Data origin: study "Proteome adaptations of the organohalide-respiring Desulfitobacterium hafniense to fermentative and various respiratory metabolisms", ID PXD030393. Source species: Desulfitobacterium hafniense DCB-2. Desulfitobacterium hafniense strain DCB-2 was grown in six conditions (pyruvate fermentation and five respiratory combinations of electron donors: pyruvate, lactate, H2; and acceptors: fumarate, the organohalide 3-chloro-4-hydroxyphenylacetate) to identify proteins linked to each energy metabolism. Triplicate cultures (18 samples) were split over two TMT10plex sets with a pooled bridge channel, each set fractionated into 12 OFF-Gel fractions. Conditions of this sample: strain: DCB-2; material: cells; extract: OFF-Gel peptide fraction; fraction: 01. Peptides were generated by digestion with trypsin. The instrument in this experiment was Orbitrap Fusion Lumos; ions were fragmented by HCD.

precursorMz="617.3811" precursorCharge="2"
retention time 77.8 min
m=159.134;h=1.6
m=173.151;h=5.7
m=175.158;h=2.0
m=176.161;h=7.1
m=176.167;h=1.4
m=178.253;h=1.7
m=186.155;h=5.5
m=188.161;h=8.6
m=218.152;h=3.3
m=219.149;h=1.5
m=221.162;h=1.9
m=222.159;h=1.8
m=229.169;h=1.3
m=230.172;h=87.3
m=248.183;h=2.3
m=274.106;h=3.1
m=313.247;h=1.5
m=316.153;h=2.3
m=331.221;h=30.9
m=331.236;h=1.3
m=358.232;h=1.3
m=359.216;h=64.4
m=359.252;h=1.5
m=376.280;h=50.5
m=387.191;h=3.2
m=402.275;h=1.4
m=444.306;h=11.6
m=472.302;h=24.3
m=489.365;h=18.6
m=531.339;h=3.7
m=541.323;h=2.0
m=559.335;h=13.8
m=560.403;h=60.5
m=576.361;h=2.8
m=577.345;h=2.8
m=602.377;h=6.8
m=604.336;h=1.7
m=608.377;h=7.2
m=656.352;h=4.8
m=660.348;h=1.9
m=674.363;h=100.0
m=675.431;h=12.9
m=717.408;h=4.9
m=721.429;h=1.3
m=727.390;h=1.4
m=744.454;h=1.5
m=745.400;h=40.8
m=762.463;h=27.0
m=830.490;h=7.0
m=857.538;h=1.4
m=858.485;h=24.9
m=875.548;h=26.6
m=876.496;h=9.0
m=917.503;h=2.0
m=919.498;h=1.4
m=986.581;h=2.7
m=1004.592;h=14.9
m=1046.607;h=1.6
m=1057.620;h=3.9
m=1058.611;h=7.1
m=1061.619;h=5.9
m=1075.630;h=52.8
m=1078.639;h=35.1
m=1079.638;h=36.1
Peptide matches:
#1 (+229.16)-ELSDALK(+229.16): 99%
Chemical formula: C49[13C]8H98N10[15N]2O17; Mass error: +7.7 ppm; Bonds covered: 6 of 6; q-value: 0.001; Source protein: ATPase associated with various cellular activities AAA_5 (Dhaf_4082, B8FT75); Organism: Desulfitobacterium hafniense; Precursor neutral mass: 1232.748 Da; Order taken from the database: none
Peak assignments:
376.280 y1+
489.365 y2+
560.403 y3+
675.431 y4+
762.463 y5+
875.548 y6+
359.216 b1+
472.302 b2+
559.335 b3+
674.363 b4+
745.400 b5+
858.485 b6+
359.252 y1-NH3+
744.454 y5-H2O+
857.538 y6-H2O+
541.323 b3-H2O+
656.352 b4-H2O+
727.390 b5-H2O+
331.221 a1+
444.306 a2+
531.339 a3+
717.408 a5+
830.490 a6+
608.377 parent-H2O++
274.106 SDA internal
316.153 LSD internal
387.191 LSDA internal
230.172 intact tag